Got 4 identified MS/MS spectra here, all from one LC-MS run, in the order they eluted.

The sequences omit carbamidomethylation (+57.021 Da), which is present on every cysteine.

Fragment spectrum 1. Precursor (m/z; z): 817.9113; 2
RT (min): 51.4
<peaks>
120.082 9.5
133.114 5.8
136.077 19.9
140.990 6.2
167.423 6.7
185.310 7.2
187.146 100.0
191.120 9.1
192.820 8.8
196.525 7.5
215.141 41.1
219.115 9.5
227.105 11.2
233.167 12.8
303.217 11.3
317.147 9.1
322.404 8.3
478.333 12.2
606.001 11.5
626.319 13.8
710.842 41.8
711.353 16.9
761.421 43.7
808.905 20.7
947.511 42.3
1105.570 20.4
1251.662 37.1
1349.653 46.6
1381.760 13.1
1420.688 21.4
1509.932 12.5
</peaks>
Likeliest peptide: TIADEGTWTLEDRK (90%)
PTMs: none
Marked peaks: 303.217 (y2); 761.421 (y6); 947.511 (y7); 1105.570 (y9); 1349.653 (y11); 1420.688 (y12); 710.842 (y12++); 215.141 (b2); 187.146 (a2); 808.905 (prec-H2O++)

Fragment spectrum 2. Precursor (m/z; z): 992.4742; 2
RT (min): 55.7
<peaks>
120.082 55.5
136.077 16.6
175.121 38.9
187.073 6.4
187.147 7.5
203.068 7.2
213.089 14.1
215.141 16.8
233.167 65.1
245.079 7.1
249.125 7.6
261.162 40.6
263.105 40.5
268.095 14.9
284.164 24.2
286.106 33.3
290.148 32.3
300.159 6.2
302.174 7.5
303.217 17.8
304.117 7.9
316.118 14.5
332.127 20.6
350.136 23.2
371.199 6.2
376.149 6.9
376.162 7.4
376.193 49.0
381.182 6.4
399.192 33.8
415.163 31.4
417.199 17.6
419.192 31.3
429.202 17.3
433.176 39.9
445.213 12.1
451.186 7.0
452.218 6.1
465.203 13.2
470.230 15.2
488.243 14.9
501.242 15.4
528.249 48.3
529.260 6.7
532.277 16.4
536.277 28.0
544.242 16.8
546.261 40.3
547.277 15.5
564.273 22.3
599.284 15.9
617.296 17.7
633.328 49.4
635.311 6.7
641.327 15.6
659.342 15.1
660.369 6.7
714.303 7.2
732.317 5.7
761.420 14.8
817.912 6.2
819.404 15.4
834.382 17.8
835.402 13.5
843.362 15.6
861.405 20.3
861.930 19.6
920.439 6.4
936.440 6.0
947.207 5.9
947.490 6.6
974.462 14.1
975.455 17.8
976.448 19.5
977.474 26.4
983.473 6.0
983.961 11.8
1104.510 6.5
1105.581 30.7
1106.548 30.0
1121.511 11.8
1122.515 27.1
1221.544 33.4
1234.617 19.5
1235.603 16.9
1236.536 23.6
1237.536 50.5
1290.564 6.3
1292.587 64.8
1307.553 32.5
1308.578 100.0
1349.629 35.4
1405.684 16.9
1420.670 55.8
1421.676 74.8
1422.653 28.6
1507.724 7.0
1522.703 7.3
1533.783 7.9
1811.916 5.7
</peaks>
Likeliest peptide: FDSTIADEGTWTLEDRK (99%)
PTMs: none
Marked peaks: 303.217 (y2); 547.277 (y4); 660.369 (y5); 761.420 (y6); 947.490 (y7); 1105.581 (y9); 1234.617 (y10); 1349.629 (y11); 1420.670 (y12); 1533.783 (y13); 817.912 (y14++); 861.405 (y15++); 263.105 (b2); 350.136 (b3); 451.186 (b4); 564.273 (b5); 635.311 (b6); 332.127 (b3-H2O); 433.176 (b4-H2O); 546.261 (b5-H2O); 617.296 (b6-H2O); 732.317 (b7-H2O); 536.277 (a5); 983.473 (prec-H2O++); 983.961 (prec-NH3++); 284.164 (int(STI-H2O)); 286.106 (int(DST-H2O)); 300.159 (int(IAD)); 302.174 (int(STI)); 304.117 (int(DST)); 316.118 (int(ADE)); 417.199 (int(DSTI)); 429.202 (int(IADE)); 120.082 (immonium F); 1421.676 (y12 isotope)

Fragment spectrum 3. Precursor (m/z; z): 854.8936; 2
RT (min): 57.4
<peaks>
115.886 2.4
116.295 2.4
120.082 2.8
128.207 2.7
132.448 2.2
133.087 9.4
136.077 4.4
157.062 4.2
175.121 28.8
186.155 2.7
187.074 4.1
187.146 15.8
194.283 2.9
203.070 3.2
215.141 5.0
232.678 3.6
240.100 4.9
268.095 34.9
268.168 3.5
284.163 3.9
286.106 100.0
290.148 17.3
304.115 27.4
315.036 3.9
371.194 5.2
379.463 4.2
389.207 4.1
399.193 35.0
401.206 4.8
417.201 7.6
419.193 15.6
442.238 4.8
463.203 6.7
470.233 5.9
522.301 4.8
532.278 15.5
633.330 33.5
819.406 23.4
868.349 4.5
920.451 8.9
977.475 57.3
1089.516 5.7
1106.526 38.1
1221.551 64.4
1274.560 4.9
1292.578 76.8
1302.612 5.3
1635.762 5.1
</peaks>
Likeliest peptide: DSTIADEGTWTLEDR (99%)
PTMs: none
Marked peaks: 175.121 (y1); 290.148 (y2); 419.193 (y3); 532.278 (y4); 633.330 (y5); 819.406 (y6); 920.451 (y7); 977.475 (y8); 1106.526 (y9); 1221.551 (y10); 1292.578 (y11); 203.070 (b2); 304.115 (b3); 417.201 (b4); 1274.560 (y11-H2O); 286.106 (b3-H2O); 399.193 (b4-H2O); 470.233 (b5-H2O); 389.207 (a4); 187.074 (int(AD)); 187.146 (int(TI-CO)); 215.141 (int(TI)); 401.206 (int(TIAD))

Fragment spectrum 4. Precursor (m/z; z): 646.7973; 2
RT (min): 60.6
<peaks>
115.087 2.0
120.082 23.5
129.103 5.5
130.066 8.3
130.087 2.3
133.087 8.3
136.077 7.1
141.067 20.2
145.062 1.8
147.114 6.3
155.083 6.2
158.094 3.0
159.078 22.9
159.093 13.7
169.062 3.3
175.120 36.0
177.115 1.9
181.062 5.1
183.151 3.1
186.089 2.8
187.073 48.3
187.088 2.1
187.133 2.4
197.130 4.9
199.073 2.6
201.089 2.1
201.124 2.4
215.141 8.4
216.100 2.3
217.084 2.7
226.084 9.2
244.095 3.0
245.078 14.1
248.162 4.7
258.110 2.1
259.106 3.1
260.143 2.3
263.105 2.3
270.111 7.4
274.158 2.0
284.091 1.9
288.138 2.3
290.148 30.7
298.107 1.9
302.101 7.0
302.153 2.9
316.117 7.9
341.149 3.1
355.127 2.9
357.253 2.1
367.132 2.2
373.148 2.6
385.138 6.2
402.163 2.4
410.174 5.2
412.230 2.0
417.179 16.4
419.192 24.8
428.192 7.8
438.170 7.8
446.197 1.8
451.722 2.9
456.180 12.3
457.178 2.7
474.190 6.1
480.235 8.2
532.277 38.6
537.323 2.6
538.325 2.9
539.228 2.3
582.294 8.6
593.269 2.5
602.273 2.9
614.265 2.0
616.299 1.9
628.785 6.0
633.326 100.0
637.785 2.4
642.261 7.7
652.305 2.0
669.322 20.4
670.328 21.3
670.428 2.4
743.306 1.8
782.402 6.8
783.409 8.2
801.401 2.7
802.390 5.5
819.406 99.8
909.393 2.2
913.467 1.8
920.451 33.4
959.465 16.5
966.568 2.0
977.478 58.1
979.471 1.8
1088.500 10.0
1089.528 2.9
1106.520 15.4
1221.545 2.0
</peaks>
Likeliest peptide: ADEGTWTLEDR (99%)
PTMs: none
Marked peaks: 175.120 (y1); 290.148 (y2); 419.192 (y3); 532.277 (y4); 633.326 (y5); 819.406 (y6); 920.451 (y7); 977.478 (y8); 1106.520 (y9); 1221.545 (y10); 187.073 (b2); 316.117 (b3); 474.190 (b5); 158.094 (y1-NH3); 402.163 (y3-NH3); 616.299 (y5-NH3); 801.401 (y6-H2O); 451.722 (y7-H2O++); 959.465 (y8-H2O); 480.235 (y8-H2O++); 1088.500 (y9-H2O); 602.273 (y10-H2O++); 169.062 (b2-H2O); 298.107 (b3-H2O); 355.127 (b4-H2O); 456.180 (b5-H2O); 642.261 (b6-H2O); 743.306 (b7-H2O); 159.078 (a2); 637.785 (prec-H2O++); 197.130 (int(TL-H2O)); 215.141 (int(TL)); 217.084 (int(DE-CO)); 245.078 (int(DE)); 260.143 (int(TW-CO)); 284.091 (int(DEG-H2O)); 288.138 (int(TW)); 302.101 (int(DEG)); 159.093 (immonium W)

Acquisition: This sample is of Homo sapiens origin. Fragmentation | HCD.